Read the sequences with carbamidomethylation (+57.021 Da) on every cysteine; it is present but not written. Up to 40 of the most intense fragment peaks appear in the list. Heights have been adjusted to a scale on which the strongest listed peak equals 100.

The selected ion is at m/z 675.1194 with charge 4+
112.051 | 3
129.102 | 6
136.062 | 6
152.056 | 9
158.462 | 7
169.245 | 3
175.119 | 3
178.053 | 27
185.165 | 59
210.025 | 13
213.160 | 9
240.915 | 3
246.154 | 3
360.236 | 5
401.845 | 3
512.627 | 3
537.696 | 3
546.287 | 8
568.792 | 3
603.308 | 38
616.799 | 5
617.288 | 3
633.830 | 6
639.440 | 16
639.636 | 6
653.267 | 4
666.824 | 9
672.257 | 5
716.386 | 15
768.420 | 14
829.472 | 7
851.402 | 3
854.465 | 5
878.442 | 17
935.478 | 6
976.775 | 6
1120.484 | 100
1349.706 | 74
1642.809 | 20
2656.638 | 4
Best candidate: LRNGDTSNGVELGKSNILLIGPTGSGK 0.60
Ions assigned: 129.102 [y1-H2O], 546.287 [y6], 603.308 [y7], 716.386 [y8], 829.472 [y9], 878.442 [b17 2+], 1642.809 [b16]

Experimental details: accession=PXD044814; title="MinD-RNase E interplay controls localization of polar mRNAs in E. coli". This sample is of Escherichia coli origin. Minicells purified and lysed; anti-GFP pull-down of MS2-GFP-bound mRNA-protein complexes; on-bead trypsin digestion, C18 stage tips; nano-UPLC (Easy-nLC1000) 240-min gradient on Q Exactive Plus, HCD; MaxQuant/Perseus analysis. The sample: strain: chi1488 (minicell-producing); material: minicells (cell poles); extract: anti-GFP pull-down of MS2-GFP-bound RNA, on-bead tryptic digest. Proteolysis: trypsin. Mass spectrometer: Q Exactive Plus. Note that fragments of known charge are reported as if singly charged.